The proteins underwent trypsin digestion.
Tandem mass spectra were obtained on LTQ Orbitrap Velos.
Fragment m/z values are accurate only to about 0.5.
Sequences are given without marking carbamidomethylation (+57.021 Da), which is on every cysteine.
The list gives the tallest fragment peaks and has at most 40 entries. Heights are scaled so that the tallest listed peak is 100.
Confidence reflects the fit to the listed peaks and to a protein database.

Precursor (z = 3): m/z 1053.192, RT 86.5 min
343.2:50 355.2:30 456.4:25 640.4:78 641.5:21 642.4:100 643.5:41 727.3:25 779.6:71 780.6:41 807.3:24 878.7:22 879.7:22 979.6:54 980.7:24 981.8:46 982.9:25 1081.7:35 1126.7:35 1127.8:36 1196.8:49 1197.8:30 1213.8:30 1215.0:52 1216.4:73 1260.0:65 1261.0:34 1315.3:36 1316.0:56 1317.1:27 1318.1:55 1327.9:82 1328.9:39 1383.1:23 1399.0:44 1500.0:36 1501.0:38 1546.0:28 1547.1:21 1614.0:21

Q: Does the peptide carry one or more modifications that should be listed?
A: Reportable modification: yes; cyclisation to pyroglutamate on the N-terminus.

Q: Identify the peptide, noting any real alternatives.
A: (pyro)-QKTALDSPSGIDFSDITANSFTVHWIAPR - very strong, 99%

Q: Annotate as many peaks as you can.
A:
m/z 343.2: y3
m/z 456.4: y4
m/z 640.4: b6
m/z 641.5: b6+i
m/z 642.4: y5
m/z 643.5: y5+i
m/z 727.3: b7
m/z 779.6: y6
m/z 780.6: y6+i
m/z 807.3: y14²⁺
m/z 878.7: y7
m/z 979.6: y8
m/z 980.7: y8+i
m/z 981.8: y17²⁺
m/z 1081.7: b11
m/z 1126.7: y9
m/z 1213.8: y10
m/z 1216.4: y22²⁺
m/z 1260.0: y23²⁺
m/z 1327.9: y11
m/z 1328.9: y11+i
m/z 1399.0: y12
m/z 1500.0: y13
m/z 1501.0: y13+i
m/z 1546.0: b15
m/z 1547.1: b15+i

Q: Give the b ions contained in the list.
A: b6, b7, b11 and b15.

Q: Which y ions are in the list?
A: y3, y4, y5, y6, y7, y8, y9, y10, y11, y12, y13, y14, y17, y22 and y23.